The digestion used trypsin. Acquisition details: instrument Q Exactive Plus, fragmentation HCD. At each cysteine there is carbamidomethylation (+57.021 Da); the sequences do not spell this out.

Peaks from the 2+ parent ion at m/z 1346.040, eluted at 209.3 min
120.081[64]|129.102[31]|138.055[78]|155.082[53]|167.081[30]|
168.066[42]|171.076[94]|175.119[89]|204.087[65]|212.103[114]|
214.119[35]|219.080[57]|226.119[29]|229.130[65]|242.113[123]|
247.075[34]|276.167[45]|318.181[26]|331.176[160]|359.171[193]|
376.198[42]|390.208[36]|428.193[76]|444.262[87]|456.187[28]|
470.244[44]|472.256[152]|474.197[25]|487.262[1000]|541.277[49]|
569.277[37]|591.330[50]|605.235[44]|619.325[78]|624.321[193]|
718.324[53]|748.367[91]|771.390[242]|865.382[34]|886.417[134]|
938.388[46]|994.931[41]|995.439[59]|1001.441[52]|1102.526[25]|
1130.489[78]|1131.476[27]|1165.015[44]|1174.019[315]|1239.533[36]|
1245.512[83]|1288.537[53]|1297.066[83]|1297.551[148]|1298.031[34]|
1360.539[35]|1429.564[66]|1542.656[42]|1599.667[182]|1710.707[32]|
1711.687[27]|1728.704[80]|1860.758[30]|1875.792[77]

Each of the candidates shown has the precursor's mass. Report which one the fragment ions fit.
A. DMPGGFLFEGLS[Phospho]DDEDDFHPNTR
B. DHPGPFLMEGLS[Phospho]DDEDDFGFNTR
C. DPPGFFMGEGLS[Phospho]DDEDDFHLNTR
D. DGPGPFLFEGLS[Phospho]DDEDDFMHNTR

A; DMPGGFLFEGLS[Phospho]DDEDDFHPNTR.

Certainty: 99%
Ions assigned: immonium F (120.081); internal PG (155.082); y1 (175.119); internal PN (212.103); a2 (219.080); b2 (247.075); y2 (276.167); internal GFL (318.181); internal PGGF (359.171); y3 (390.208); internal PGGFL (472.256); y4 (487.262); b6 (605.235); internal PGGFLF (619.325); y5 (624.321); b7 (718.324); y6 (771.390); b8 (865.382); y7 (886.417); y16-H3PO4^2 (938.388); y17-H3PO4^2 (994.931); y17-H3PO4^2 iso1 (995.439); y8 (1001.441); y9 (1130.489); y21-H3PO4^2 (1174.019); y22-H3PO4^2 (1239.533); y10 (1245.512); y22^2 (1288.537); y11 (1360.539); y12-H3PO4 (1429.564); y13-H3PO4 (1542.656); y14-H3PO4 (1599.667); y15-H3PO4 (1728.704); y16-H3PO4 (1875.792)